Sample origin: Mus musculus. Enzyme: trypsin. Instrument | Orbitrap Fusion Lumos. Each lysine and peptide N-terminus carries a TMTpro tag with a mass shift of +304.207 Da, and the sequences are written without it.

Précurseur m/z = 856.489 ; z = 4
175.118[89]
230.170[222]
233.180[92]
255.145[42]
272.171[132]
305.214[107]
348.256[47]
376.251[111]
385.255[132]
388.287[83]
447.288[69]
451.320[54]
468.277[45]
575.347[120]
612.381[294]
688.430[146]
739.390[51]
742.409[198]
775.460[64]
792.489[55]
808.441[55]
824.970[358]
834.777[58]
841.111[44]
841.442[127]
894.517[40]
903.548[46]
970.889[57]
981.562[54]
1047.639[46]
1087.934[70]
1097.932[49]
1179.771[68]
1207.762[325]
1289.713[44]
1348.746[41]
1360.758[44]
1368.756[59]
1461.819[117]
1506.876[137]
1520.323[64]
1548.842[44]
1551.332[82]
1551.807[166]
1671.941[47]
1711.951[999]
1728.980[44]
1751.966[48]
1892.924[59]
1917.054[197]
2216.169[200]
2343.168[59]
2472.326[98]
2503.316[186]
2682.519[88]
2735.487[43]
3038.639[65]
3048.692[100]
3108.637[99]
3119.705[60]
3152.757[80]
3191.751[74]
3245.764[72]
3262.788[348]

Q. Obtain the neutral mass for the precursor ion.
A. It is 3421.927 Da, since (m/z − 1.00728) × 4 gives that value.

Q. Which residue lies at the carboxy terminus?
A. Arginine, written R.

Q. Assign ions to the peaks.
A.
* 175.118 = y_1
* 272.171 = y_2
* 385.255 = y_3
* 742.409 = y_6
* 1360.758 = y_9
* 1461.819 = y_10
* 1671.941 = y_12
* 1728.980 = y_13
* 1917.054 = y_15
* 2216.169 = y_18
* 739.390 = y_18^3
* 2735.487 = y_20
* 376.251 = b_1
* 447.288 = b_2
* 575.347 = b_4
* 688.430 = b_5
* 775.460 = b_6
* 1207.762 = b_7
* 1506.876 = b_10
* 1751.966 = b_13
* 981.562 = b_15^2
* 894.517 = b_19^3
* 255.145 = y_2-NH3
* 1711.951 = y_13-NH3
* 348.256 = a_1
* 1179.771 = a_7
* 305.214 = tag ion

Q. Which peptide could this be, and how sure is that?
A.
  AAGAISKPSDSTGPITAKDEVELPR - 99%